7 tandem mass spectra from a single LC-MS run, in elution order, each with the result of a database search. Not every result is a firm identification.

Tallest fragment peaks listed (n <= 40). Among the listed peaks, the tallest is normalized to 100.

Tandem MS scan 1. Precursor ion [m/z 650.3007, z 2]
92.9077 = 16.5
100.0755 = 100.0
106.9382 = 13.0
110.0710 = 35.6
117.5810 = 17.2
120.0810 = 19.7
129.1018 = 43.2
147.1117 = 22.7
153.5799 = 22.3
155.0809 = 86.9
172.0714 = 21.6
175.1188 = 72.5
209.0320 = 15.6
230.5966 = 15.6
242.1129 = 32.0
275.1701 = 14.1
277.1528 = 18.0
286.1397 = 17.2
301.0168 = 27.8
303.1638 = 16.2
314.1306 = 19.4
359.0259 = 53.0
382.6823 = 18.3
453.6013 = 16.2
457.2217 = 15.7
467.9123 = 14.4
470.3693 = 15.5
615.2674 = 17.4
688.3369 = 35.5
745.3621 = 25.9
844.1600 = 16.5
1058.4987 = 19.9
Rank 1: none found
Precursor neutral mass: 1298.587 Da

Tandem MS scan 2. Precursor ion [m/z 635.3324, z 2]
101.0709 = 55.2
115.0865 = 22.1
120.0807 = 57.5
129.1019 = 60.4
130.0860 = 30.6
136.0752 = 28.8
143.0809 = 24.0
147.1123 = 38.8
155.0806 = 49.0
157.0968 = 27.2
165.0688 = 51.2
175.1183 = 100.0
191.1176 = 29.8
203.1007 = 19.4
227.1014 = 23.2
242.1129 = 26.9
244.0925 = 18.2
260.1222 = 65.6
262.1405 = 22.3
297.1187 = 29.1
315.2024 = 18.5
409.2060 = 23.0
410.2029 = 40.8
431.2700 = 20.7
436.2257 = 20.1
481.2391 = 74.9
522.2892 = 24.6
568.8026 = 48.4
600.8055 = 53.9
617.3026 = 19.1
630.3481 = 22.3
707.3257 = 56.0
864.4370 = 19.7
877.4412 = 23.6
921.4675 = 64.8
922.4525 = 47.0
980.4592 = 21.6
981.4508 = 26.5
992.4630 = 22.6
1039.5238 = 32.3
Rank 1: no reliable match
Precursor neutral mass: 1268.650 Da

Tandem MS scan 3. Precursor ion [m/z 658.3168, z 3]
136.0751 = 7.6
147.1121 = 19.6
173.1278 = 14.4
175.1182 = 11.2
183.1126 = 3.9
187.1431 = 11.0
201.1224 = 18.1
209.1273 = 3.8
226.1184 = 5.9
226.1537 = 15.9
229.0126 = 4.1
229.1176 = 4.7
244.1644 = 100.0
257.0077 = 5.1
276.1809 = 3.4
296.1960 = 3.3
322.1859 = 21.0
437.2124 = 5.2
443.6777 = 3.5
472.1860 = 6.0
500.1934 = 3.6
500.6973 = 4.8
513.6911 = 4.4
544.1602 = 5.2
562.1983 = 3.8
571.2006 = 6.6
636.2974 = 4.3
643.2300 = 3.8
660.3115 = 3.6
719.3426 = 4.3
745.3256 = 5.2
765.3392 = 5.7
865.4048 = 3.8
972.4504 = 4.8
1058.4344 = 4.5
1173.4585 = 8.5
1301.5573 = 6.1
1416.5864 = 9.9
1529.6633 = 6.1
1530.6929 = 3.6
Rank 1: unidentified
Precursor neutral mass: 1971.929 Da

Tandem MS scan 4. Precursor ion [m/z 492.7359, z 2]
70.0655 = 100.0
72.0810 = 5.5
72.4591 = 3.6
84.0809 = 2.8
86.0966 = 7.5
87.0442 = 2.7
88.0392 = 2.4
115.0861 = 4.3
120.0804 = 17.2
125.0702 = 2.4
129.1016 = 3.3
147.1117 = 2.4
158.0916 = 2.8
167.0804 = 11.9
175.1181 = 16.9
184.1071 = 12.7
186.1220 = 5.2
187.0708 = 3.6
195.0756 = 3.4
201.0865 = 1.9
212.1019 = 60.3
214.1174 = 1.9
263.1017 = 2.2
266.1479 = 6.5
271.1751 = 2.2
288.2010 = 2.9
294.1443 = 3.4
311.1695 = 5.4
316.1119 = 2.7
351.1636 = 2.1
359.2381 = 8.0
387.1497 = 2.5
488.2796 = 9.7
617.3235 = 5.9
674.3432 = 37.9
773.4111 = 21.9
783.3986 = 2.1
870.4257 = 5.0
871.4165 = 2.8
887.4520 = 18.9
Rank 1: unidentified
Precursor neutral mass: 983.457 Da

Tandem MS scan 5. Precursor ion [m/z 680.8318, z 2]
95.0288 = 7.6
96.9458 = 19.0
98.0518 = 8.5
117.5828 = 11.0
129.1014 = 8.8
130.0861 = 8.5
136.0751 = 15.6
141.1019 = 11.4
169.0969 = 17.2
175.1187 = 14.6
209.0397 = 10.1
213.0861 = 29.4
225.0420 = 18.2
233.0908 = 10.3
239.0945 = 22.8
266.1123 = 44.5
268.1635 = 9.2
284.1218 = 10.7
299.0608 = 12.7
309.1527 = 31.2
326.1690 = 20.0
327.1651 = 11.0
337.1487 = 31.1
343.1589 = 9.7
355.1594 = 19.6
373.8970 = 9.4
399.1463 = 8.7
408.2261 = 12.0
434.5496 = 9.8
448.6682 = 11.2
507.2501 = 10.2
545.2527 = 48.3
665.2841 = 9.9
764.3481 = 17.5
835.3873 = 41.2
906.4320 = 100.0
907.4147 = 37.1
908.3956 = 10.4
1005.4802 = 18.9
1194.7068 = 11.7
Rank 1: no peptide assigned
Precursor neutral mass: 1359.649 Da

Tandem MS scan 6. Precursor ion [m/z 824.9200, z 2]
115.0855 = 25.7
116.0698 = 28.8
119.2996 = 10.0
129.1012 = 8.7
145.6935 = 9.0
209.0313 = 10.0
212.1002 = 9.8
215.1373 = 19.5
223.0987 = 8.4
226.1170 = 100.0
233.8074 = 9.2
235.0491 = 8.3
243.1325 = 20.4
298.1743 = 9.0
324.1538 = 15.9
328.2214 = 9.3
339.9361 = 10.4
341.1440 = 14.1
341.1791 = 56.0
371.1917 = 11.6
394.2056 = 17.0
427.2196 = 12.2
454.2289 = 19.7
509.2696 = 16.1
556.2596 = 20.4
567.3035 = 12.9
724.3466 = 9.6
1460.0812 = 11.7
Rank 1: IEQTLPLSEEPAPQP (90%)
PTMs: none
From protein: Uncharacterized protein (NITMOv2_3360, A0A0K2GGK3)
Precursor neutral mass: 1647.825 Da
Residues whose order the peaks leave open: I1-E2, T4-E10, P11-A12, P13-Q14
Ions assigned: [(116.0698, "y(1)"), (341.1791, "y(3)"), (509.2696, "y(5)"), (243.1325, "b(2)"), (371.1917, "b(3)"), (226.1170, "y(2)-H2O"), (324.1538, "y(3)-NH3"), (394.2056, "y(4)-H2O"), (454.2289, "b(4)-H2O"), (567.3035, "b(5)-H2O"), (215.1373, "a(2)"), (298.1743, "internal PLS"), (427.2196, "internal PLSE"), (556.2596, "internal PLSEE")]

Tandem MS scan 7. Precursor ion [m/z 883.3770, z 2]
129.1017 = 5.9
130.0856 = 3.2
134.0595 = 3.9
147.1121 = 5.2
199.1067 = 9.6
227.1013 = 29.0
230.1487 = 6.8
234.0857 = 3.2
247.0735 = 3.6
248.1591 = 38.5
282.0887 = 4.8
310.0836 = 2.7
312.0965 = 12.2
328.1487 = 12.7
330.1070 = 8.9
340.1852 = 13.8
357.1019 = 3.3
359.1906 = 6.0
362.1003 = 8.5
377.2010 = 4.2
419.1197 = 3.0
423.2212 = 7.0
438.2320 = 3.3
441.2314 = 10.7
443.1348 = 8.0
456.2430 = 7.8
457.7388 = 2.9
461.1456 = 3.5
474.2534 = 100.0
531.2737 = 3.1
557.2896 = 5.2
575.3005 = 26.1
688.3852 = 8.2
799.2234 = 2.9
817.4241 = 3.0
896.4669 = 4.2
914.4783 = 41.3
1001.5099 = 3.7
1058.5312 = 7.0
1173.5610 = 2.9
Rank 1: none found
Precursor neutral mass: 1764.739 Da

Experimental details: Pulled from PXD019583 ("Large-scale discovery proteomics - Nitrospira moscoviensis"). Origin (species): Nitrospira moscoviensis. Conditions of this sample: run type: fraction series; strain: M-1; genome: NZ_CP011801.1; material: cells; medium: NOB mineral salts medium with nitrite; setting: membrane bioreactor, steady state; extract: soluble protein fraction, high pH reversed-phase fractionated; fraction: high pH fraction 2. Digest: trypsin. Instrument | Q Exactive.